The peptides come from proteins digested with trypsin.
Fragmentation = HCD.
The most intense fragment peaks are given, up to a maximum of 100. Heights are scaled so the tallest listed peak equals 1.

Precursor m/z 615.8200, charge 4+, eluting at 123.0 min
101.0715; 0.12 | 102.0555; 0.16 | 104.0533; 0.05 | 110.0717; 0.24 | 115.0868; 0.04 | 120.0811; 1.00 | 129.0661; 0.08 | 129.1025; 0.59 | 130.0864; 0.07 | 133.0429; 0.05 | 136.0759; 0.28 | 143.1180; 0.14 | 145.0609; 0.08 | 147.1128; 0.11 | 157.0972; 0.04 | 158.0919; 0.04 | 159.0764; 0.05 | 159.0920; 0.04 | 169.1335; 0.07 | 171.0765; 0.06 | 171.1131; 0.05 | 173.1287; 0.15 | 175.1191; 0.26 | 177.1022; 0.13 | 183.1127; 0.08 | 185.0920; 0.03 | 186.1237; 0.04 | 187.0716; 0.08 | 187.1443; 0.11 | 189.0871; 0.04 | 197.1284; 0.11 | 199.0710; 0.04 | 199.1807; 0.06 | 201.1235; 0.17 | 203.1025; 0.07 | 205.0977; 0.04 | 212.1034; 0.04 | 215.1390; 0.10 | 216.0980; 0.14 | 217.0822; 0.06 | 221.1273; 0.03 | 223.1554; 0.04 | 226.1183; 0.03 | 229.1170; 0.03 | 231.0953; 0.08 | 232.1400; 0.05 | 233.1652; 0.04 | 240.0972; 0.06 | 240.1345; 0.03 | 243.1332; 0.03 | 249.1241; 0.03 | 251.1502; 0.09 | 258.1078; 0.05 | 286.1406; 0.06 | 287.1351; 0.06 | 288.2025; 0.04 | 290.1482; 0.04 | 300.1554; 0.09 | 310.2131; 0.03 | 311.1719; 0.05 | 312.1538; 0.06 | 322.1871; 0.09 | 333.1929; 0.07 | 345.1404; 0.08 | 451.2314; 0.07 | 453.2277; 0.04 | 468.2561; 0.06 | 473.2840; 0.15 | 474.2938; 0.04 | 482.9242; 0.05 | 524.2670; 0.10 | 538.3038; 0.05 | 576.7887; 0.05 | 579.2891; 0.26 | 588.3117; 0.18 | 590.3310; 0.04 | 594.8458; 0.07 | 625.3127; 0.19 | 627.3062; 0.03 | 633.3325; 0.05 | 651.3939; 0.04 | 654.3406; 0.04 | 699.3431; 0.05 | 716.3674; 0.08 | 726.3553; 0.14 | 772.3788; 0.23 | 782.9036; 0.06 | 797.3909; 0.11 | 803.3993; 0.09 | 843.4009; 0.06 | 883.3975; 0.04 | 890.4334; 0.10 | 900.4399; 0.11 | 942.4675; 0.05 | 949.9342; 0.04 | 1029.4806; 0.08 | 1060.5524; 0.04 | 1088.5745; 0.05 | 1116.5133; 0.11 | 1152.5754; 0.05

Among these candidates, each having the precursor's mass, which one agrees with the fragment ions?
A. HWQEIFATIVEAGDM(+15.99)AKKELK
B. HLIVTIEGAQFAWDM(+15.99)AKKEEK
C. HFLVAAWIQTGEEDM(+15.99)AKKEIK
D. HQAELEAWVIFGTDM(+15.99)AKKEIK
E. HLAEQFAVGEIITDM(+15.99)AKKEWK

E fits best.

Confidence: almost certain, 99%
Matched peaks: imm Q = 101.07, imm E = 102.06, imm M = 104.05, imm H = 110.07, imm F = 120.08, y1-H2O = 129.10, y1-NH3 = 130.09, y1 = 147.11, imm W = 159.09, a2 = 223.16, b4²⁺ = 226.12, b2 = 251.15, int(VGE) = 286.14, b5²⁺ = 290.15, int(GEI) = 300.16, b3 = 322.19, y2 = 333.19, b4 = 451.23, y9²⁺ = 576.79, b5 = 579.29, y4 = 590.33, y10²⁺ = 633.33, b6 = 726.36, y13²⁺ = 782.90, b7 = 797.39, y9-CH4SO = 1088.57, y9 = 1152.58